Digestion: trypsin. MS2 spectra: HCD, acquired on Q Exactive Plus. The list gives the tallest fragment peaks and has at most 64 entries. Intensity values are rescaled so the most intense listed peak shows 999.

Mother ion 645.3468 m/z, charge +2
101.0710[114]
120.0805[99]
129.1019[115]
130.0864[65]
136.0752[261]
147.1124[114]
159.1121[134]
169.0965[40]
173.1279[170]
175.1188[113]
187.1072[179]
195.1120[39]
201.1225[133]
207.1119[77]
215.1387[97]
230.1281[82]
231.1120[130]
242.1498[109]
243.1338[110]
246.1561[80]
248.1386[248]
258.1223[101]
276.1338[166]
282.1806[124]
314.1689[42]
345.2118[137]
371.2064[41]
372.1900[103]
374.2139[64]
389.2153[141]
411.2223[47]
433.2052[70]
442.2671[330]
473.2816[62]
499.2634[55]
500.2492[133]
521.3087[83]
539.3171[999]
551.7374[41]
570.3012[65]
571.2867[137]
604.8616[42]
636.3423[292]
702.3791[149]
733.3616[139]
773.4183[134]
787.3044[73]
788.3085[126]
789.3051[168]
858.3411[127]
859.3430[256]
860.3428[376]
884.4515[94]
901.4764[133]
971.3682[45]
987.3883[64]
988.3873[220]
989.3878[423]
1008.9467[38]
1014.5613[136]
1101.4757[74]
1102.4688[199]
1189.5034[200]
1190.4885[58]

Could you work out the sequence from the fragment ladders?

Precursor m/z = 645.3468, charge = 2+, neutral mass = 1288.679 Da.

y series, C-terminal end first, starting from the mass of water plus a proton (19.018):
y1 147.1124: +128.0946 = K
y3 345.2118: +198.0994 = maybe P + T; order not shown
y4 442.2671: +97.0553 = P
y5 539.3171: +97.0500 = P
y6 702.3791: +163.0620 = Y
y7 773.4183: +71.0392 = A
y8 901.4764: +128.0581 = Q
y9 1014.5613: +113.0849 = L/I
What is left from the last y ion to MH+: 275.13 = maybe F + Q, or K + M(+15.99); order not shown

b ladder, read from the N-terminal end, beginning with a proton (1.007):
b2 276.1338: +275.1265 = maybe F + Q, or K + M(+15.99); order not shown
b3 389.2153: +113.0815 = L/I

These steps get as far as [275.1265]LQAYPP[198.0994]K, leaving the gaps open. L stands for leucine or isoleucine, which have the same mass.

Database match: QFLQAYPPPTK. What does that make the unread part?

Gap 275.1265 -> QF (275.127)
Gap 198.0994 -> PT (198.100)
The whole peptide comes to 1288.682 Da, against 1288.679 measured.

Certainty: almost certain, 99%
Peak labels: y1 = 147.1124 | y3 = 345.2118 | y4 = 442.2671 | y5 = 539.3171 | y6 = 702.3791 | y7 = 773.4183 | y8 = 901.4764 | y9 = 1014.5613 | b2 = 276.1338 | b3 = 389.2153 | y1-H2O = 129.1019 | y1-NH3 = 130.0864 | y5-H2O = 521.3087 | y8-NH3 = 884.4515 | b2-H2O = 258.1223 | b3-H2O = 371.2064 | b3-NH3 = 372.1900 | b4-H2O = 499.2634 | b4-NH3 = 500.2492 | b5-H2O = 570.3012 | b5-NH3 = 571.2867 | b6-H2O = 733.3616 | a1 = 101.0710 | a2 = 248.1386 | parent-H2O++ = 636.3423 | internal-PP = 195.1120 | internal-LQ = 242.1498 | imm F = 120.0805 | imm Y = 136.0752